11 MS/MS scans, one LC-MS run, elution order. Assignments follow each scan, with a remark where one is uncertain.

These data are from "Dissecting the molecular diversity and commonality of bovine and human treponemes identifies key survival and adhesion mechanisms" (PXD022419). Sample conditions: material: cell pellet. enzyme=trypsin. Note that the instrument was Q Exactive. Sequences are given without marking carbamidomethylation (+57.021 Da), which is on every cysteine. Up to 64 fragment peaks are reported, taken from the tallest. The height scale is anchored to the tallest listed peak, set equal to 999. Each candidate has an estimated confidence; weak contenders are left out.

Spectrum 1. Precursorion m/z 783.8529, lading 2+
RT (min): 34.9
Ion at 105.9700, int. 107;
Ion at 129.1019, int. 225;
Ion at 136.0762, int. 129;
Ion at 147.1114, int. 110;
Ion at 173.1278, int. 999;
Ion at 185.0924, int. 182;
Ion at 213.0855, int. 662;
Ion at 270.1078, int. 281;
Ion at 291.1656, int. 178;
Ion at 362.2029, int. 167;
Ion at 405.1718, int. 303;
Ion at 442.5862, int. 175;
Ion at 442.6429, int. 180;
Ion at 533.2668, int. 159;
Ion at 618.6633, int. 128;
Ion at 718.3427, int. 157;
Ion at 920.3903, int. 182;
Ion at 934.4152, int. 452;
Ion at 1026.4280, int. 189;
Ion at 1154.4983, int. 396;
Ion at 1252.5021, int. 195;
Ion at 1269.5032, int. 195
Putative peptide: SLPDGYDTNAGNAGSK, probability 90%
Peak annotations:
* 129.10 = y1-H2O
* 136.08 = immonium Y
* 147.11 = y1
* 173.13 = a2
* 185.09 = internal-PD-CO
* 213.09 = internal-PD
* 270.11 = internal-PDG
* 291.17 = y3
* 362.20 = y4
* 533.27 = y6
* 718.34 = y8
* 934.42 = y10
* 1154.50 = y12
* 1252.50 = y13-NH3

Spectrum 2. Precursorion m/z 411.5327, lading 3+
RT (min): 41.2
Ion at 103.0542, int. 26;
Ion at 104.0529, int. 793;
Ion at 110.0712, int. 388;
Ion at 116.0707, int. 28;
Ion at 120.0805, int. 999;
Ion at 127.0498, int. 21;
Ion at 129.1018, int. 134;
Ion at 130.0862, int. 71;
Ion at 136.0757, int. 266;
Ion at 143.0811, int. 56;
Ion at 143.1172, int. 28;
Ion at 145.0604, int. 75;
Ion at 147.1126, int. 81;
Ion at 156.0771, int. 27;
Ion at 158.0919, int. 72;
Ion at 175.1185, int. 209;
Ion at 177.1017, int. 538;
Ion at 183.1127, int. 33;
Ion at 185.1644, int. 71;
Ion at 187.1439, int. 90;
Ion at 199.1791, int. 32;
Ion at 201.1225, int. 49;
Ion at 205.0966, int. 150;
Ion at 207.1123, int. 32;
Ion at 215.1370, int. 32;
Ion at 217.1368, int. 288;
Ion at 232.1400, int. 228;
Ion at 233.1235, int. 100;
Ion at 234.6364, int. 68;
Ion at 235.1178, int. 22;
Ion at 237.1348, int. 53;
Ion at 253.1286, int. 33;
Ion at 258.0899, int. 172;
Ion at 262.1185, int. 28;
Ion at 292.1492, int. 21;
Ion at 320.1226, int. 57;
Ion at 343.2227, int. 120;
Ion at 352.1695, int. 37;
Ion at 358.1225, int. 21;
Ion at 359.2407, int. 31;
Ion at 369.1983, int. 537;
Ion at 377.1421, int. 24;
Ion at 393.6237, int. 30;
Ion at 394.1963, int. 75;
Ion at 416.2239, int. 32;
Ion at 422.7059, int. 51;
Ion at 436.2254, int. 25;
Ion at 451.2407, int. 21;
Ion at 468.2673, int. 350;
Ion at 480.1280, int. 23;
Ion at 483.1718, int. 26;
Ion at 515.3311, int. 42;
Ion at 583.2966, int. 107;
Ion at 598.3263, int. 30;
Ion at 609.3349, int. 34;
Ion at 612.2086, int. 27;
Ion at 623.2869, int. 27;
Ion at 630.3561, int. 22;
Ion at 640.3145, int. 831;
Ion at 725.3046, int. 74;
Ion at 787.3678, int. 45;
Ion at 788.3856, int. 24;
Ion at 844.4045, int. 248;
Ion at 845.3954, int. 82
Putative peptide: GSMIGFGDVHGR, probability 99%
Peak annotations:
* 104.05 = immonium M
* 110.07 = immonium H
* 120.08 = immonium F
* 127.05 = b2-H2O
* 145.06 = b2
* 158.09 = y1-NH3
* 175.12 = y1
* 177.10 = internal-GF-CO
* 205.10 = internal-GF
* 232.14 = y2
* 234.64 = y4++
* 237.13 = internal-VH
* 258.09 = b3-H2O
* 262.12 = internal-GFG
* 292.15 = y5++
* 320.12 = internal-FGD
* 352.17 = y3-NH3
* 369.20 = y3
* 377.14 = internal-GFGD
* 394.20 = y7++
* 422.71 = y8++
* 451.24 = y4-NH3
* 468.27 = y4
* 583.30 = y5
* 623.29 = y6-NH3
* 640.31 = y6
* 844.40 = y8

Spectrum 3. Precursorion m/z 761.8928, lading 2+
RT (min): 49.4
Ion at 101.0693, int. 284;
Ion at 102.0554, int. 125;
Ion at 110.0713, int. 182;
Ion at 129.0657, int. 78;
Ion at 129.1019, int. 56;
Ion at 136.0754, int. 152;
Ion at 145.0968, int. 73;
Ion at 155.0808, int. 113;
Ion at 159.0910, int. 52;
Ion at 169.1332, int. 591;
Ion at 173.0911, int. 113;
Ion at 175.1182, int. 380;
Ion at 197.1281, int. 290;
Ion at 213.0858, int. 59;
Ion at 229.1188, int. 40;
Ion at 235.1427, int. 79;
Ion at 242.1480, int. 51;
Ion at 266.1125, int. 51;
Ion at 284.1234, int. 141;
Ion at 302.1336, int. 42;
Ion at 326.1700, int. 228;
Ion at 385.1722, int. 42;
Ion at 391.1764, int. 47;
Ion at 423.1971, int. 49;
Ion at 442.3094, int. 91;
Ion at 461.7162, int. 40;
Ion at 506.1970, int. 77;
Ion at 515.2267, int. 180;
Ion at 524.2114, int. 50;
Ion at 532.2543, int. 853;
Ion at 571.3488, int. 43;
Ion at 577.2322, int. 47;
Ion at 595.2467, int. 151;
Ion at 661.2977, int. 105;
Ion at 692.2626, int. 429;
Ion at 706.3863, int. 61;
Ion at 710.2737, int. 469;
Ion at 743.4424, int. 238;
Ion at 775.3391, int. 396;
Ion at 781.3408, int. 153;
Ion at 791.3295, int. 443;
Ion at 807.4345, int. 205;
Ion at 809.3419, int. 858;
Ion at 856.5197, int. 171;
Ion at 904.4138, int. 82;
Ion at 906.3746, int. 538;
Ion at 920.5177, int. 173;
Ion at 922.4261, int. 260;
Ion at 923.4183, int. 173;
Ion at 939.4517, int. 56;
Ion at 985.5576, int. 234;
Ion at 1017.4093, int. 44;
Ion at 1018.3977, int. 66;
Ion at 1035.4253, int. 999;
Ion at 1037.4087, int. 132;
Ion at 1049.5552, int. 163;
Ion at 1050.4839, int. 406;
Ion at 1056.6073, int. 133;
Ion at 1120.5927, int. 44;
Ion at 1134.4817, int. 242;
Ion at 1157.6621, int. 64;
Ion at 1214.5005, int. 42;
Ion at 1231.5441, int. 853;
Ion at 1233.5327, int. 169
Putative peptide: ATETAEITAVM(+15.99)LTR, probability 90%
Peak annotations:
* 102.06 = immonium E
* 145.10 = a2
* 155.08 = b2-H2O
* 173.09 = b2
* 175.12 = y1
* 284.12 = b3-H2O
* 302.13 = b3
* 385.17 = b4-H2O
* 571.35 = y5-CH4SO
* 706.39 = y6
* 807.43 = y7
* 856.52 = y8-CH4SO
* 920.52 = y8
* 985.56 = y9-CH4SO
* 1049.56 = y9
* 1120.59 = y10
Another precursor seems to contribute: EQEHADVLQPVEMNEPMER/3 at m/z 761.01, with y4 532.25, b5 595.25, y5 661.30, b6 710.27, y6 775.34, b7 809.34, y7 906.37, b8 922.43, b9 1050.48, y9 1134.48, y10 1231.54

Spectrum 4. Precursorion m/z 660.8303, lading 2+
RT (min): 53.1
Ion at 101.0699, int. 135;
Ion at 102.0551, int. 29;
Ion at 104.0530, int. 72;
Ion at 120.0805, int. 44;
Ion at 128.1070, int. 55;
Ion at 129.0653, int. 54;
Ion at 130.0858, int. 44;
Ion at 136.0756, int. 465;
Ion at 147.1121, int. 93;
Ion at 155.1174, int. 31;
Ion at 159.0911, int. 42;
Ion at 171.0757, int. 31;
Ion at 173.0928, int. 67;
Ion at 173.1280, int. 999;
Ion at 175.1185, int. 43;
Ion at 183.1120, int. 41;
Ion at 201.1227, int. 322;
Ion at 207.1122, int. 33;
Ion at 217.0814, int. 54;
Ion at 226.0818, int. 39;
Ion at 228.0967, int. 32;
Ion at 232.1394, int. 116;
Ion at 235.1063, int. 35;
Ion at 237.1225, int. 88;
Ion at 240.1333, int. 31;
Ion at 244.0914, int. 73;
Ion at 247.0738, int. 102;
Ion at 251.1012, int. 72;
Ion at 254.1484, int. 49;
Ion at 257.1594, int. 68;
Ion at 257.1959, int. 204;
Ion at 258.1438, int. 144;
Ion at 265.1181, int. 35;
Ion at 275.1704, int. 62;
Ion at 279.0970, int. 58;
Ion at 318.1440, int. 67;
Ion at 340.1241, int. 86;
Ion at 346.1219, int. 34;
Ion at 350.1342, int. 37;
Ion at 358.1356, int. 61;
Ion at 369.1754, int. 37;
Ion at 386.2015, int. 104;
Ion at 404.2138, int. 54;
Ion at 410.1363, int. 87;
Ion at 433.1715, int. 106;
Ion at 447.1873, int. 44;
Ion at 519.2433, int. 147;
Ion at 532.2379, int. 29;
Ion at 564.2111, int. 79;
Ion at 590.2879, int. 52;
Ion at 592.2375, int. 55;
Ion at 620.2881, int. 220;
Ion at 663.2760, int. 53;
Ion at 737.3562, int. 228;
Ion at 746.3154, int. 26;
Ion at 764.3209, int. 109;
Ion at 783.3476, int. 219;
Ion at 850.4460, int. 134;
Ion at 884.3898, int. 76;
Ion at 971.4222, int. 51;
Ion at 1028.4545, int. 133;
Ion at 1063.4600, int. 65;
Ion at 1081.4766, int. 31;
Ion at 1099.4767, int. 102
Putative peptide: ENNLIFAATDGR, probability 99%
Peak annotations:
* 102.06 = a1
* 120.08 = immonium F
* 175.12 = y1
* 226.08 = b2-H2O
* 232.14 = y2
* 244.09 = b2
* 340.12 = b3-H2O
* 358.14 = b3
* 369.18 = y7++
* 519.24 = y5
* 590.29 = y6
* 737.36 = y7
* 850.45 = y8
Another precursor seems to contribute: TVMDYATVAGSTYTDEQK/3 at m/z 660.63, with y1 147.11, b2 201.12, y2 275.17, y3 404.21, b4 447.19, y5 620.29, y6 783.35, y9 1028.45

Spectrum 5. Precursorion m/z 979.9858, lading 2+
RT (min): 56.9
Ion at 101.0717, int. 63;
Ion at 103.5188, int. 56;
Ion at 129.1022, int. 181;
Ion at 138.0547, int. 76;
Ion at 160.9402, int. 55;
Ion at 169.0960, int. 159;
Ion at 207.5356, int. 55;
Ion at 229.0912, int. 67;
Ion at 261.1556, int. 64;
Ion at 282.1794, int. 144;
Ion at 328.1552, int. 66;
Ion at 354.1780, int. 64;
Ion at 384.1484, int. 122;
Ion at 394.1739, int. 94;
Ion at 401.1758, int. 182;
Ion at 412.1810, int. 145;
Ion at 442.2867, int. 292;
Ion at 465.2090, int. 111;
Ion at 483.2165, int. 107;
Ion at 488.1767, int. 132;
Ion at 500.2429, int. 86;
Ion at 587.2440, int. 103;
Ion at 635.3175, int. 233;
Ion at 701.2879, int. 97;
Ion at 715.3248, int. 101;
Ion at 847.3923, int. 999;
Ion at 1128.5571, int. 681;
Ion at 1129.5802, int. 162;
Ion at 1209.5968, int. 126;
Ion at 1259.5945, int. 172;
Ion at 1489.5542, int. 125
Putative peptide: TAGGNVTVMPALPDSGMVNK, probability 90%
Peak annotations:
* 129.10 = y1-H2O
* 169.10 = internal-PA
* 229.09 = internal-GGN
* 261.16 = y2
* 282.18 = internal-PAL
* 384.15 = b5-NH3
* 401.18 = b5
* 483.22 = b6-NH3
* 488.18 = internal-PDSGM
* 500.24 = b6
* 587.24 = internal-PDSGMV
* 635.32 = y6
* 847.39 = y8
* 1128.56 = y11
* 1259.59 = y12

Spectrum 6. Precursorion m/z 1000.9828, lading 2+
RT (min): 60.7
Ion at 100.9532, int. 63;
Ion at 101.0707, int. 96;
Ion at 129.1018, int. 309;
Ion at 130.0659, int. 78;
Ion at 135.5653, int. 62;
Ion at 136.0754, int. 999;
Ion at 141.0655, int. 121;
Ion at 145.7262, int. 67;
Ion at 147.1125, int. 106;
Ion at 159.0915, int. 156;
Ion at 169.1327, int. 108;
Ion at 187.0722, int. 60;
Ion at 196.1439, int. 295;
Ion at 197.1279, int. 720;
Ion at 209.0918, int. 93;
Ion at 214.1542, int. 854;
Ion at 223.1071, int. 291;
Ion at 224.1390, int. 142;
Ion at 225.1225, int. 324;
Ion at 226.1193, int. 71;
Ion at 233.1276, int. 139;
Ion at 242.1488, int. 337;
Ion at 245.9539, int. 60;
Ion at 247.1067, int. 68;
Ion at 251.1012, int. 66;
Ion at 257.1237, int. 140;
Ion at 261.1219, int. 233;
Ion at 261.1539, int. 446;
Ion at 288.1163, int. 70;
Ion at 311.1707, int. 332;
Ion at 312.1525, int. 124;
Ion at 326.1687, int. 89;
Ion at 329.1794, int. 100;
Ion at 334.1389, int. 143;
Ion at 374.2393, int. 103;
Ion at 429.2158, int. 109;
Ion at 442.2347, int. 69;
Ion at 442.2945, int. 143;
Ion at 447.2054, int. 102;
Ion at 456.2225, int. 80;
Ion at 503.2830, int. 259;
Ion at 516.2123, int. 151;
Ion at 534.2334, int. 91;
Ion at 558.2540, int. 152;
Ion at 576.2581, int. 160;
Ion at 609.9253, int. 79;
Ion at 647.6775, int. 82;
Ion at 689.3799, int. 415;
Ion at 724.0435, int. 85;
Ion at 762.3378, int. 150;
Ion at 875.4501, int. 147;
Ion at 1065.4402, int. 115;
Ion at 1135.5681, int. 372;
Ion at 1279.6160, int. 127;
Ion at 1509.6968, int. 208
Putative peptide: QLSYTEGSPYWSVEINK, probability 99%
Peak annotations:
* 101.07 = a1
* 129.10 = y1-H2O
* 136.08 = immonium Y
* 147.11 = y1
* 159.09 = immonium W
* 214.15 = a2
* 223.11 = internal-SY-CO
* 224.14 = b2-H2O
* 225.12 = b2-NH3
* 233.13 = internal-PY-CO
* 242.15 = b2
* 251.10 = internal-SY
* 261.12 = internal-PY
* 261.15 = y2
* 288.12 = internal-TEG
* 311.17 = b3-H2O
* 312.15 = b3-NH3
* 329.18 = b3
* 374.24 = y3
* 503.28 = y4
* 534.23 = internal-SPYW
* 576.26 = b5-NH3
* 689.38 = y6
* 762.34 = b7-NH3
* 875.45 = y7
* 1135.57 = y9
* 1279.62 = y11
* 1509.70 = y13

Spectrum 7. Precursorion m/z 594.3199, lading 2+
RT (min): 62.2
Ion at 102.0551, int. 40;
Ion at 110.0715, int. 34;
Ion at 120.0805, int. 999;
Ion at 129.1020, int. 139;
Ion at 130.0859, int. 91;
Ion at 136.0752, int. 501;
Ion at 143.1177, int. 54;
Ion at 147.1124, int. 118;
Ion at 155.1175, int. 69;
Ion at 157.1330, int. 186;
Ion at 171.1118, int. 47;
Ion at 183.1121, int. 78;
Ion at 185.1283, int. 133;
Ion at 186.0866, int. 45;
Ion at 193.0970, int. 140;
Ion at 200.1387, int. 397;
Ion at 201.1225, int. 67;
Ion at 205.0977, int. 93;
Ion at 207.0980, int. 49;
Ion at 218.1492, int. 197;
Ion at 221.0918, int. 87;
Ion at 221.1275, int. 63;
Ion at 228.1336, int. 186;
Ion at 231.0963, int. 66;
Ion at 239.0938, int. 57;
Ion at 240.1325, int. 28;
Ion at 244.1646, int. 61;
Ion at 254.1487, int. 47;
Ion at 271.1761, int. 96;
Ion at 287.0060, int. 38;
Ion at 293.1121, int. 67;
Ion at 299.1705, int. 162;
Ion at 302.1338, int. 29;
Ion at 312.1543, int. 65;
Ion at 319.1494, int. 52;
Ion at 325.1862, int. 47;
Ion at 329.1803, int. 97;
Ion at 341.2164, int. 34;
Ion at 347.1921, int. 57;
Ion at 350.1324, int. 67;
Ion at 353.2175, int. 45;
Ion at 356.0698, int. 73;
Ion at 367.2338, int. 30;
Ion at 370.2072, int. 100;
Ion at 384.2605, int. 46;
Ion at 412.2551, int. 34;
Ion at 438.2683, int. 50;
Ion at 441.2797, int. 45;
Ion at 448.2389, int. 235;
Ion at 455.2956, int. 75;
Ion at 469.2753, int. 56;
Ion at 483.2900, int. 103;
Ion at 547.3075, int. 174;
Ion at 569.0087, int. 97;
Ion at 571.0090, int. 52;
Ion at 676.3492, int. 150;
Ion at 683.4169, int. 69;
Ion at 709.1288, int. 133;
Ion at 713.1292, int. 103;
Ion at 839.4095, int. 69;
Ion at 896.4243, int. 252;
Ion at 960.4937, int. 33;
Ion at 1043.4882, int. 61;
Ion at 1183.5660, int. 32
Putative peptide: NILEDIVM(+15.99)PK, probability 90%
Peak annotations:
* 102.06 = immonium E
* 129.10 = y1-H2O
* 130.09 = y1-NH3
* 147.11 = y1
* 200.14 = a2
* 228.13 = b2
* 244.16 = y2
* 341.22 = b3
Another precursor seems to contribute: LAGGLAVGTFGYEVTEAK/3 at m/z 594.98, with b2 185.13, y2 218.15, b4 299.17, y3 347.19, b5 412.26, y4 448.24, b6 483.29, y5 547.31, y6 676.35, y7 839.41

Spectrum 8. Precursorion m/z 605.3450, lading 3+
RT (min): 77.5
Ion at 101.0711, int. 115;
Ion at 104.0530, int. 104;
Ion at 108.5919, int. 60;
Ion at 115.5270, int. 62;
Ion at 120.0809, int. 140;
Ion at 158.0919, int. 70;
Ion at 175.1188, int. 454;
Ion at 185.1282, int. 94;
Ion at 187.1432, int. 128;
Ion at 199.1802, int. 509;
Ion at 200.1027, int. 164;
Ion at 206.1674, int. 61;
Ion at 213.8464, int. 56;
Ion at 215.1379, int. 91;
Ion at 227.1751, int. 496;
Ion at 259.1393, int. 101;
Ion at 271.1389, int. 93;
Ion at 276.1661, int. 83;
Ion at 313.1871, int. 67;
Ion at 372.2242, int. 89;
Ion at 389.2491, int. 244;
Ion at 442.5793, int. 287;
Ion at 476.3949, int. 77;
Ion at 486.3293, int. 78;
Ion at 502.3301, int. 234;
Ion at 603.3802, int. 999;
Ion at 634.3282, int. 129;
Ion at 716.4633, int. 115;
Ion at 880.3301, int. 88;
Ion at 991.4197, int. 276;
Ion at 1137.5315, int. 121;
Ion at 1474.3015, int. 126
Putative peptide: LLIAQAMENNLTILTR, probability 90%
Peak annotations:
* 101.07 = immonium Q
* 104.05 = immonium M
* 158.09 = y1-NH3
* 175.12 = y1
* 185.13 = internal-IA
* 187.14 = internal-LT-CO
* 199.18 = a2
* 200.10 = internal-AQ
* 215.14 = internal-LT
* 227.18 = b2
* 259.14 = y2-NH3
* 271.14 = internal-AQA
* 276.17 = y2
* 313.19 = internal-IAQ
* 372.22 = y3-NH3
* 389.25 = y3
* 502.33 = y4
* 603.38 = y5
* 716.46 = y6

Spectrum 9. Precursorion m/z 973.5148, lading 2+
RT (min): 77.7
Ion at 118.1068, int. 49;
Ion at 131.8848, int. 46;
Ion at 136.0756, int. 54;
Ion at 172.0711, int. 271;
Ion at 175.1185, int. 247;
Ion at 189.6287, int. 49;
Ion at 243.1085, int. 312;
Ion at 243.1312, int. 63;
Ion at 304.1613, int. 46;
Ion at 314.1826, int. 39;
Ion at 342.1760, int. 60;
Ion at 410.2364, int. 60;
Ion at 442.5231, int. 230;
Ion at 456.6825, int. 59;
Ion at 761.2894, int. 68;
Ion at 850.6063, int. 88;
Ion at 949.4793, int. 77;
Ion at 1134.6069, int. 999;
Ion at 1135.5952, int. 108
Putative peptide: GNAVLEIDPSVTFSIIDR, probability 90%
Peak annotations:
* 172.07 = b2
* 175.12 = y1
* 243.11 = b3
* 243.13 = internal-LE
* 314.18 = a4
* 342.18 = b4
* 1134.61 = y10

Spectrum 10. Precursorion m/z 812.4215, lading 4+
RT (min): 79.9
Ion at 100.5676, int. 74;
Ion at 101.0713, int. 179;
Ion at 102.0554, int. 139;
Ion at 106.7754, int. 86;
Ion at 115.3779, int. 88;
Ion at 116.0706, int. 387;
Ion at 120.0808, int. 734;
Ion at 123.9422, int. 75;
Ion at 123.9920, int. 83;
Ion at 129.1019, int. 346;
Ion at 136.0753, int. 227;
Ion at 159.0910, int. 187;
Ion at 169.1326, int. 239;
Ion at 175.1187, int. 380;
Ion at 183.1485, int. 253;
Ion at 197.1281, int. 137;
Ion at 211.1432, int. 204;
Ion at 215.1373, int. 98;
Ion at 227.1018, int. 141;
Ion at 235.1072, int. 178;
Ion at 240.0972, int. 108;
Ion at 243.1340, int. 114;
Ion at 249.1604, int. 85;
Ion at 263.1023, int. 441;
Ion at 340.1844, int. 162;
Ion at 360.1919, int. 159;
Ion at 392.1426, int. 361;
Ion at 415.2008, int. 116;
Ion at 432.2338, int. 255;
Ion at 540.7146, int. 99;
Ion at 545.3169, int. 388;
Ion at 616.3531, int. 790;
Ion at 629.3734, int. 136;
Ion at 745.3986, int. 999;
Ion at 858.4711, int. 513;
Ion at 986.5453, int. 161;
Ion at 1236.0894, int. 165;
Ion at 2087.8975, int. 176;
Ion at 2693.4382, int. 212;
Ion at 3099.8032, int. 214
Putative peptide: FDEVDAVGKDINDIKPVYLEQLEAIAWR, probability 90%
Peak annotations:
* 101.07 = immonium Q
* 102.06 = immonium E
* 120.08 = immonium F
* 136.08 = immonium Y
* 159.09 = immonium W
* 169.13 = internal-PV-CO
* 175.12 = y1
* 197.13 = internal-PV
* 215.14 = internal-LE-CO
* 235.11 = a2
* 243.13 = internal-LE
* 263.10 = b2
* 360.19 = internal-PVY
* 392.14 = b3
* 415.20 = y3-NH3
* 432.23 = y3
* 545.32 = y4
* 616.35 = y5
* 745.40 = y6
* 858.47 = y7
* 986.55 = y8

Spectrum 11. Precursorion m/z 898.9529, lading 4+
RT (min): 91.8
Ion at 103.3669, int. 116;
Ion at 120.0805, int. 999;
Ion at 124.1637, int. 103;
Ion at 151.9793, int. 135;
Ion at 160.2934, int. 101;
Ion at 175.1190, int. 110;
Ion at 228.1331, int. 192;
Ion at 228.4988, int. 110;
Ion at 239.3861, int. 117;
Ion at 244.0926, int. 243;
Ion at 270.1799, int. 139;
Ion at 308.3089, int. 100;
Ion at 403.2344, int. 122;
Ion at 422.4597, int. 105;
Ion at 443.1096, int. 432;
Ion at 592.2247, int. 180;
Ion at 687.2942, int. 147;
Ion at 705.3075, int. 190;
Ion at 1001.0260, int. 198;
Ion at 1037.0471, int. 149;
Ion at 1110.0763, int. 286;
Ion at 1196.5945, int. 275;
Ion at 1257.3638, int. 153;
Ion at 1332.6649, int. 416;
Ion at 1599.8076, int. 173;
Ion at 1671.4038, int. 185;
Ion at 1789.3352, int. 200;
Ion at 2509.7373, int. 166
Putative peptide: LSDM(+15.99)ELIELNEAFAAQSLGVIHELVQEHGIDR, probability 60%
Peak annotations:
* 120.08 = immonium F
* 175.12 = y1
* 228.13 = internal-LN
* 244.09 = internal-NE
* 270.18 = internal-LGV
* 403.23 = y3
* 592.22 = b5
* 687.29 = b6-H2O
* 705.31 = b6
* 1001.03 = y18++
* 1110.08 = y20++
* 1332.66 = y11